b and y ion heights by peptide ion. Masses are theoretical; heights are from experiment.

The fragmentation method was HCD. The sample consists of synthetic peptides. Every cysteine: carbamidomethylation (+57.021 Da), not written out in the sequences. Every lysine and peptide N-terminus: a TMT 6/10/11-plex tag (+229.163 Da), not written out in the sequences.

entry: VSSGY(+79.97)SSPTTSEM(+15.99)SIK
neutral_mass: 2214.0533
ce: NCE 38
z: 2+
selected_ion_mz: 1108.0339
data:
  376.276: 1000  # y1
  329.239: 840  # b1
  416.271: 400  # b2
  576.392: 370  # y3
  489.360: 350  # y2
  503.303: 250  # b3
  560.324: 210  # b4
  803.354: 180  # b5
  977.418: 160  # b7
  890.386: 100  # b6
  939.502: 60  # y6
  1238.650: 60  # y9
  1040.550: 40  # y7
  1492.641: 40  # b12
  852.470: 30  # y5
  1276.566: 20  # b10
  1325.682: 20  # y10

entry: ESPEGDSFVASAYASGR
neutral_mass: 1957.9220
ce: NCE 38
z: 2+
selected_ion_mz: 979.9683
data:
  359.213: 1000  # b1
  1115.548: 910  # y11
  446.245: 670  # b2
  844.389: 440  # b6
  1078.489: 400  # b8
  1287.596: 340  # y13
  1513.692: 310  # y15
  931.421: 300  # b7
  672.340: 220  # b4
  782.379: 220  # y8
  175.119: 200  # y1
  553.273: 150  # y5
  711.342: 150  # y7
  881.448: 130  # y9
  1177.557: 130  # b9
  390.210: 120  # y4
  1600.724: 120  # y16
  232.140: 110  # y2
  1248.595: 110  # b10
  319.172: 90  # y3
  1028.516: 90  # y10
  624.310: 80  # y6
  1416.639: 70  # y14
  729.362: 60  # b5
  1335.627: 60  # b11

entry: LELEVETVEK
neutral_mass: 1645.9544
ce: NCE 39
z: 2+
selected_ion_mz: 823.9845
data:
  376.276: 1000  # y1
  505.318: 540  # y2
  472.297: 460  # b2
  714.424: 430  # b4
  343.254: 250  # b1
  585.381: 190  # b3
  813.492: 160  # b5
  705.434: 150  # y4
  834.477: 140  # y5
  942.535: 140  # b6
  933.545: 100  # y6
  604.387: 90  # y3
  1043.582: 80  # b7
  1062.588: 60  # y7
  1175.672: 60  # y8
  1304.715: 20  # y9

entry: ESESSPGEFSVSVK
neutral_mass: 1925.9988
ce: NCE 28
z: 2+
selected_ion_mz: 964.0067
data:
  749.352: 1000  # b5
  376.276: 900  # y1
  1178.662: 830  # y9
  562.376: 730  # y3
  575.287: 510  # b3
  662.319: 390  # b4
  359.213: 380  # b1
  895.545: 340  # y6
  1032.468: 300  # b8
  475.344: 250  # y2
  748.477: 250  # y5
  1352.726: 230  # y11
  1365.637: 200  # b11
  1265.694: 180  # y10
  446.245: 160  # b2
  661.445: 130  # y4
  1266.569: 130  # b10
  1551.738: 130  # b13
  1452.669: 100  # b12
  1568.801: 100  # y13
  589.835: 60  # y9^2
  1081.609: 60  # y8
  903.426: 50  # b7
  1024.588: 50  # y7
  1481.769: 50  # y12
  784.904: 20  # y13^2

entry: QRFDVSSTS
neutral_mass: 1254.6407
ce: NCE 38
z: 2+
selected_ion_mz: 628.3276
data:
  388.716: 1000  # b4^2
  525.282: 260  # b7^2
  575.806: 240  # b8^2
  207.098: 190  # y2
  481.766: 180  # b6^2
  776.425: 140  # b4
  438.250: 80  # b5^2
  106.050: 40  # y1
  875.494: 40  # b5
  962.526: 40  # b6
  358.229: 30  # b1
  1049.558: 30  # b7
  294.130: 20  # y3

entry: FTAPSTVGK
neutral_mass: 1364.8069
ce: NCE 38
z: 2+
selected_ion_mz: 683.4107
data:
  817.498: 1000  # y6
  478.286: 730  # b2
  549.323: 730  # b3
  377.239: 620  # b1
  433.297: 580  # y2
  989.583: 260  # y8
  888.535: 220  # y7
  376.276: 210  # y1
  532.366: 210  # y3
  633.413: 140  # y4
  834.456: 140  # b6
  720.445: 120  # y5
  933.524: 100  # b7
  733.408: 80  # b5
  409.253: 30  # y6^2
  646.376: 30  # b4

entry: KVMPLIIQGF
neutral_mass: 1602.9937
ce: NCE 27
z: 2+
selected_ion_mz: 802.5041
data:
  691.454: 1000  # b8^2
  570.883: 940  # b6^2
  627.425: 940  # b7^2
  719.965: 370  # b9^2
  514.341: 270  # b5^2
  1140.758: 220  # b6
  1253.842: 200  # b7
  351.166: 170  # y3
  817.537: 150  # b3
  1027.674: 80  # b5
  166.086: 70  # y1
  464.250: 70  # y4
  787.471: 50  # y7
  686.497: 40  # b2
  587.428: 30  # b1
  223.108: 10  # y2
  577.334: 10  # y5

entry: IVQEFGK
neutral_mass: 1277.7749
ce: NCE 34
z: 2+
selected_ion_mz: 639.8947
data:
  343.254: 1000  # b1
  936.535: 1000  # y6
  442.323: 615  # b2
  837.467: 615  # y5
  580.366: 539  # y3
  699.424: 461  # b4
  433.297: 385  # y2
  570.381: 385  # b3
  709.408: 385  # y4
  376.276: 154  # y1
  846.492: 154  # b5
  903.514: 77  # b6

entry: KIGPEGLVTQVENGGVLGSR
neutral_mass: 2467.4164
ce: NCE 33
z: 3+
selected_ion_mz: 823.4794
data:
  577.371: 1000  # b7^2
  626.905: 840  # b8^2
  520.829: 510  # b6^2
  888.453: 440  # y9
  741.458: 390  # b10^2
  677.429: 370  # b9^2
  1216.628: 330  # y12
  492.318: 310  # b5^2
  759.411: 310  # y8
  987.522: 290  # y10
  645.368: 160  # y7
  790.992: 150  # b11^2
  1115.580: 150  # y11
  379.270: 140  # b3^2
  175.119: 130  # y1
  319.172: 120  # y3
  587.428: 120  # b1
  432.257: 100  # y4
  855.514: 100  # b12^2
  1153.734: 100  # b7
  350.760: 80  # b2^2
  1252.803: 80  # b8
  294.218: 70  # b1^2
  1315.696: 70  # y13
  588.346: 60  # y6
  700.512: 60  # b2
  757.534: 60  # b3
  983.629: 40  # b5
  1040.651: 40  # b6
  912.535: 30  # b13^2
  969.557: 30  # b15^2
  262.151: 20  # y2
  531.325: 20  # y5
  941.046: 20  # b14^2
  1019.091: 20  # b16^2
  1147.660: 20  # b19^2
  1353.851: 20  # b9
  1485.802: 20  # y15
  427.797: 10  # b4^2
  558.294: 10  # y11^2
  1768.919: 10  # y18

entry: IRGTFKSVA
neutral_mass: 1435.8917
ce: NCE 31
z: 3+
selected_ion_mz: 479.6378
data:
  250.181: 1000  # b2^2
  633.413: 666  # y4
  624.895: 555  # b7^2
  581.379: 444  # b6^2
  189.123: 333  # y2
  547.830: 333  # y8^2
  276.155: 222  # y3
  278.692: 222  # b3^2
  329.216: 222  # b4^2
  343.254: 222  # b1
  780.482: 222  # y5
  938.551: 222  # y7
  402.750: 111  # b5^2

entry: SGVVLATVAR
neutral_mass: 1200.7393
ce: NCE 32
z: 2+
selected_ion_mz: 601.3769
data:
  175.119: 1000  # y1
  572.361: 620  # b4
  857.529: 590  # b7
  685.445: 530  # b5
  756.482: 530  # b6
  473.292: 450  # b3
  885.552: 430  # y9
  1027.635: 410  # b9
  729.462: 400  # y7
  317.202: 320  # b1
  630.393: 240  # y6
  956.598: 190  # b8
  374.224: 150  # b2
  517.309: 150  # y5
  828.530: 130  # y8
  246.156: 70  # y2
  446.272: 60  # y4
  345.224: 40  # y3

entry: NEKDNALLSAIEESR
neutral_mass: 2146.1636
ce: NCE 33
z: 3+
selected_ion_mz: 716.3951
data:
  473.274: 1000  # b4^2
  622.356: 830  # b7^2
  565.814: 620  # b6^2
  262.151: 570  # y2
  678.898: 490  # b8^2
  791.389: 400  # y7
  904.473: 390  # y8
  757.933: 370  # b10^2
  722.414: 350  # b9^2
  1202.638: 320  # y11
  530.295: 280  # b5^2
  878.996: 250  # b12^2
  175.119: 240  # y1
  943.517: 240  # b13^2
  391.194: 180  # y3
  814.475: 150  # b11^2
  1017.557: 150  # y9
  704.357: 140  # y6
  837.965: 120  # y13^2
  1088.595: 110  # y10
  415.760: 100  # b3^2
  633.320: 100  # y5
  344.213: 80  # b1
  902.486: 80  # y14^2
  520.236: 60  # y4
  1317.664: 30  # y12

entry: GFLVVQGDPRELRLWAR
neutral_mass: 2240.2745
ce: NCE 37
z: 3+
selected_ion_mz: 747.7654
data:
  598.854: 1000  # y9^2
  1045.588: 250  # b8
  646.413: 210  # b4
  547.344: 180  # b3
  175.119: 120  # y1
  434.260: 90  # b2
  745.481: 90  # b5
  287.192: 40  # b1
  873.540: 40  # b6
  545.319: 30  # y4
  1034.089: 20  # b16^2
  246.156: 10  # y2
  407.756: 10  # y6^2
  432.235: 10  # y3
  930.561: 10  # b7
  943.547: 10  # y7